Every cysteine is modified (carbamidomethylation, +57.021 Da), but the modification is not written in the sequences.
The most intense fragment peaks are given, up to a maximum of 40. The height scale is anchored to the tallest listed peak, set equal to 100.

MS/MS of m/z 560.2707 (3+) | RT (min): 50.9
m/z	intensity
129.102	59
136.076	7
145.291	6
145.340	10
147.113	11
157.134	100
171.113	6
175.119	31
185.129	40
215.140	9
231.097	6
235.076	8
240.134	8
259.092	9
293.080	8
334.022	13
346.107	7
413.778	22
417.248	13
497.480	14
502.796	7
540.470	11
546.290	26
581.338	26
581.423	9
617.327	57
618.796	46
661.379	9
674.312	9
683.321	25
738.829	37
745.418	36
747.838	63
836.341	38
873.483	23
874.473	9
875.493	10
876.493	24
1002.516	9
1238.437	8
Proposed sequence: ALEEAM(+31.99)EQKAELER (confidence 0.90)
Formula: C68H115N19O28S | Precursor mass error: +1.4 ppm | Intensity explained: 63% | Taxon: Homo sapiens | Precursor neutral mass: 1677.790 Da
Ion assignments: a2+ = 157.13; y1+ = 175.12; b2+ = 185.13; int. EE-CO = 231.10; int. AM(+31.99) = 235.08; int. EE = 259.09; int. M(+31.99)E = 293.08; y3+ = 417.25; y4+ = 546.29; y5+ = 617.33; y10++ = 618.80; y11-H2O++ = 674.31; y11++ = 683.32; y12-H2O++ = 738.83; y6+ = 745.42; y12++ = 747.84; y7+ = 873.48; y8+ = 1002.52

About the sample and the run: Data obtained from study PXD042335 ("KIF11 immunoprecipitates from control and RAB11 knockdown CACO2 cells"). Sample organism: Homo sapiens. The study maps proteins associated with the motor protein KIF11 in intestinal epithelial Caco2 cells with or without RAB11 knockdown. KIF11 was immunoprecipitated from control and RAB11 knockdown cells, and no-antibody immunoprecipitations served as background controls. Recorded for this sample: strain: Caco2; material: cell lysate immunoprecipitate; genotype: control; treatment: anti-KIF11 immunoprecipitation. The protease here was trypsin. Setup: Q Exactive HF, HCD.